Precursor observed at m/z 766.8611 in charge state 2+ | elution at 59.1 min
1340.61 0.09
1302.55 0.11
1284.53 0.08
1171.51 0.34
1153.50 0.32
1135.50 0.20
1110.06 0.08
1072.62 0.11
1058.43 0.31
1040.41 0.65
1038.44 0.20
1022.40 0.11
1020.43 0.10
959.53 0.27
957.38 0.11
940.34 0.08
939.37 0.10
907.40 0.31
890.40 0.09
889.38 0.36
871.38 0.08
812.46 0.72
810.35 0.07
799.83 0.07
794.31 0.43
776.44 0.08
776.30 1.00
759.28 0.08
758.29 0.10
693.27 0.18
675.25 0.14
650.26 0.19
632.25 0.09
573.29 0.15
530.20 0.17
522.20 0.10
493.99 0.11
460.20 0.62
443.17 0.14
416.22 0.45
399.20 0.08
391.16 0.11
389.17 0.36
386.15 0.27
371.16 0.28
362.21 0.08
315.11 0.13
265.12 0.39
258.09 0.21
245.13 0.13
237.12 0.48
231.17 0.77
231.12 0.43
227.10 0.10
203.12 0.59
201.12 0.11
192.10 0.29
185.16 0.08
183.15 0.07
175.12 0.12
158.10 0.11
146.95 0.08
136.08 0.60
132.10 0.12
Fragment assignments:
* 132.10 = y1 +L
* 231.17 = y2 +V
* 362.21 = y3 +M
* 265.12 = b2 +YT
* 522.20 = b4 +PC(+57.02)
* 650.26 = b6 +GA
* 794.31 = b8 +GS
* 957.38 = b9 +Y
* 1058.43 = b10 +T
* 1171.51 = b11 +I
* 1302.55 = b12 +M
* 632.25 = b6-H2O
* 776.30 = b8-H2O
* 939.37 = b9-H2O
* 1040.41 = b10-H2O
* 1153.50 = b11-H2O
* 1284.53 = b12-H2O
* 237.12 = a2
* 203.12 = int MV-CO
* 231.12 = int MV
* 245.13 = int IM
* 258.09 = int PC(+57.02)
* 315.11 = int PC(+57.02)G
* 386.15 = int PC(+57.02)GA
* 443.17 = int PC(+57.02)GAG
* 530.20 = int PC(+57.02)GAGS
* 136.08 = imm. Y
Sequences that fit:
* YTPC(+57.02)GAGSYTIMVL [secure]
Chemical formula: C68H105N15O21S2 | Monoisotopic mass: 1531.7051 Da | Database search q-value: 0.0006 | Protein match: Filamin-A (Flna, Q8BTM8) | Position in protein: 838-851 | Species: Mus musculus

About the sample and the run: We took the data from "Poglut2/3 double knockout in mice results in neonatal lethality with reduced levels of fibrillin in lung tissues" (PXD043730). Organism: Mus musculus. The peptides result from digestion with trypsin. Spectra were recorded on Q Exactive using HCD fragmentation.